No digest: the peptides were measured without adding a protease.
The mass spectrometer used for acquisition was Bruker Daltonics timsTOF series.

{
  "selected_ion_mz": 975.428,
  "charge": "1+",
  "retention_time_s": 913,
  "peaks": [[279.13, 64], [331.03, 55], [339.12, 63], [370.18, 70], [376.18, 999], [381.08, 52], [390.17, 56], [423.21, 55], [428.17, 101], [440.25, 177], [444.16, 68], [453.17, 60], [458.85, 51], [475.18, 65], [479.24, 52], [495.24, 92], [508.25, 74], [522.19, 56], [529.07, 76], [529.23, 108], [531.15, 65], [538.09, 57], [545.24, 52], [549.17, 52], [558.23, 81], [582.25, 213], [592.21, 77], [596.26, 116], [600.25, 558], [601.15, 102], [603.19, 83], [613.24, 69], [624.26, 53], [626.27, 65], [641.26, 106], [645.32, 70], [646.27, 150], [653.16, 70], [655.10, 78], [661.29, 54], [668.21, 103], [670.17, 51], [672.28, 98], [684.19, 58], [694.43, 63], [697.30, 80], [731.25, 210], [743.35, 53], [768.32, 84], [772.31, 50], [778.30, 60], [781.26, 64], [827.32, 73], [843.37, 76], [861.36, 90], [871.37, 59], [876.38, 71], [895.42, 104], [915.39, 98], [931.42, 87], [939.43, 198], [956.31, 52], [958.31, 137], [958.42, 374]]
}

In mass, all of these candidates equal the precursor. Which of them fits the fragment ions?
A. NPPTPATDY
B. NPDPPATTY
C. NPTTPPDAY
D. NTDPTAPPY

NTDPTAPPY (D). Counting the matched b and y ions gives 0 for A, 0 for B, 0 for C and 7 for D.

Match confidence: firm
Fragment assignments: y2 = 279.13, y3 = 376.18, b4 = 428.17, b5 = 529.23, b6-H2O = 582.25, b6 = 600.25, y6 = 645.32, b7 = 697.30, y8-H2O = 843.37, y8 = 861.36, precursor-NH3 = 958.42